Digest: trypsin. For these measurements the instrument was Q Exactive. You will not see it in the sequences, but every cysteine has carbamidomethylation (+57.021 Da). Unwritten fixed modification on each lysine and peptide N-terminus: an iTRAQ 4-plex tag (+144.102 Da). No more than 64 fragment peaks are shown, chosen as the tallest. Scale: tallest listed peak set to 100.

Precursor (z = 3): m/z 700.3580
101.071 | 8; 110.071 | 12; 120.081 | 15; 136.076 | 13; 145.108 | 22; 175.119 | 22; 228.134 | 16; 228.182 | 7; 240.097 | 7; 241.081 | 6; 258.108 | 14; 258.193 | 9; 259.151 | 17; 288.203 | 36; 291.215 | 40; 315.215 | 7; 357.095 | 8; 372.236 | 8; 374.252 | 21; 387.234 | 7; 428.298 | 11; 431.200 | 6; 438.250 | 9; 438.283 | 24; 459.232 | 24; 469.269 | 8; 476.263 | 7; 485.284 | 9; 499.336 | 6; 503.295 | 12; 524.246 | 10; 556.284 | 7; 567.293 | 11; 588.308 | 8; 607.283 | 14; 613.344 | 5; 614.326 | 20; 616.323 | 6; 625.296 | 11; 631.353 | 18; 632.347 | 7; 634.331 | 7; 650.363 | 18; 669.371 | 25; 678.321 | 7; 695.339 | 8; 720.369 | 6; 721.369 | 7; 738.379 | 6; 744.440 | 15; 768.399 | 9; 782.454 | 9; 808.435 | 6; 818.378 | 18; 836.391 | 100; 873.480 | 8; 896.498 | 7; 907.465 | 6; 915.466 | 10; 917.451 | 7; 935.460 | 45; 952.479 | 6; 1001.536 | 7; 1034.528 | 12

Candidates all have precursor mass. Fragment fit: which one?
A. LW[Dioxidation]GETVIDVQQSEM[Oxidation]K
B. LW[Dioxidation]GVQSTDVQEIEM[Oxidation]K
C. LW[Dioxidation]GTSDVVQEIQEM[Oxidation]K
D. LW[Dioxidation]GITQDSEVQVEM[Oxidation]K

Answer: C
Matched b and y ions stand at 5 for A, 6 for B, 12 for C and 5 for D.

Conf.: probable
Fragment annotation: {"b6": 836.391, "b7": 935.460, "y1": 291.215, "tag ion": 145.108, "y2-CH4SO": 374.252, "y4-CH4SO": 631.353, "b6-H2O": 818.378, "y5-CH4SO": 744.440, "y3-CH4SO": 503.295, "b8": 1034.528, "y3": 567.293, "y2": 438.250, "b1": 258.193, "Imm-Q": 101.071, "y6-CH4SO": 873.480, "b5": 721.369, "y4-NH3": 678.321, "y9²⁺": 632.347, "b7-H2O": 917.451, "b2": 476.263, "y7-CH4SO": 1001.536, "b4": 634.331, "a7": 907.465, "y5": 808.435, "b4-H2O": 616.323}